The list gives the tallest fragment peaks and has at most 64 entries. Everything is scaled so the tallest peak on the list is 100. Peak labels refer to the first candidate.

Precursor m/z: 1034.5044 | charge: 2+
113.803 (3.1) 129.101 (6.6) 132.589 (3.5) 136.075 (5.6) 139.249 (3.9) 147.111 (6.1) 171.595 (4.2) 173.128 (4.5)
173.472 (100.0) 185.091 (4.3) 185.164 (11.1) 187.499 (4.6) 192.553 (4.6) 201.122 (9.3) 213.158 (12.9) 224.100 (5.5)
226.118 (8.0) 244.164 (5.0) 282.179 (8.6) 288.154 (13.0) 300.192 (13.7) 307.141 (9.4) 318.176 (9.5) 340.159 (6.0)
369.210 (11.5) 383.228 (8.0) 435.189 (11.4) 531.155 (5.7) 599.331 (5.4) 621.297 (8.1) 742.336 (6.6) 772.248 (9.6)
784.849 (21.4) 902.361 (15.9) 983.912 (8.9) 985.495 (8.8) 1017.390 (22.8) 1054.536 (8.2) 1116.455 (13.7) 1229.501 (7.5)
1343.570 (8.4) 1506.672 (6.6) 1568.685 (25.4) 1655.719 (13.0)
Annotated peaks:
147.111,y1 +K
318.176,y3 +GN
742.336,y7
902.361,y8 +C[+57.0215]
1017.390,y9 +D
1116.455,y10 +V
1343.570,y12 +NL
1568.685,y14 +PQ
784.849,y14++
1655.719,y15 +S
213.158,b2 +LV
300.192,b3 +S
129.101,y1-H2O
282.179,b3-H2O
185.164,a2
288.154,internal-SLS
340.159,internal-PQN
136.075,immonium Y
Top candidate: LVSLSPQNLVDC[+57.0215]SSSYGNK [99%]
Formula: C87H142N24O32S | Explained intensity: 45%

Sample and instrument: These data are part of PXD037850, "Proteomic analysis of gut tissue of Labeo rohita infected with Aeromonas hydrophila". organism=Labeo rohita. Sample details: material: intestine tissue; treatment: vehicle (PBS injection); time: 48 hours post infection. Digestion: trypsin. Spectra from Orbitrap Fusion, fragmentation method HCD.